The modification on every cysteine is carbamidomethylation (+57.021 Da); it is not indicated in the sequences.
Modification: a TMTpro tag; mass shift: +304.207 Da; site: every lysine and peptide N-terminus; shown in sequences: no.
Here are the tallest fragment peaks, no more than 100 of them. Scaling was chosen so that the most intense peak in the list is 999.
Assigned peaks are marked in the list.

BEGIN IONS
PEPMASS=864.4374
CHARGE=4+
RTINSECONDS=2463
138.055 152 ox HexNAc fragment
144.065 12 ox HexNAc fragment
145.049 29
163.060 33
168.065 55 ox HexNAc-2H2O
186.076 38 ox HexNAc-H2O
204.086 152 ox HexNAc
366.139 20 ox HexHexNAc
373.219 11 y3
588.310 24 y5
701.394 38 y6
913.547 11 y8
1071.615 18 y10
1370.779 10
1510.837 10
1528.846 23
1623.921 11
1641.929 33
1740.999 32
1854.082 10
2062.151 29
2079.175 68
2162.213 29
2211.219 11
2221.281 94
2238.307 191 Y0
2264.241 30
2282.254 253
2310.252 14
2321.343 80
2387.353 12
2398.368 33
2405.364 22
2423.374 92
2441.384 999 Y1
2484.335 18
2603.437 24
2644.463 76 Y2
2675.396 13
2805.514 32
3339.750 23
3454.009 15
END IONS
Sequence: GKAN[Glycan:HexNAc2Hex5]STGTLVITNPTR [0.90]
PTMs: an N-glycan of composition HexNAc2Hex5 on N4
Bonds covered: 5 of 15
Protein match: Contactin-1 (Cntn1, Q63198)
Residues: 491-506
Species: Rattus norvegicus
Residues whose order the peaks leave open: G1-T6, G7-T8, L9-V10, T12-N13, P14-R16

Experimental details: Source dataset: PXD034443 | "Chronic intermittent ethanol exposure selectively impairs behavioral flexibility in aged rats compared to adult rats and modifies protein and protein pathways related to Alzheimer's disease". The specimen is from Rattus norvegicus. Sample details: material: hippocampus; time: aged (70 weeks old at start); tmt mix: ethanol gavage and water gavage rats; fraction: 9. The digest was prepared with trypsin. Tandem mass spectra were obtained on Q Exactive HF.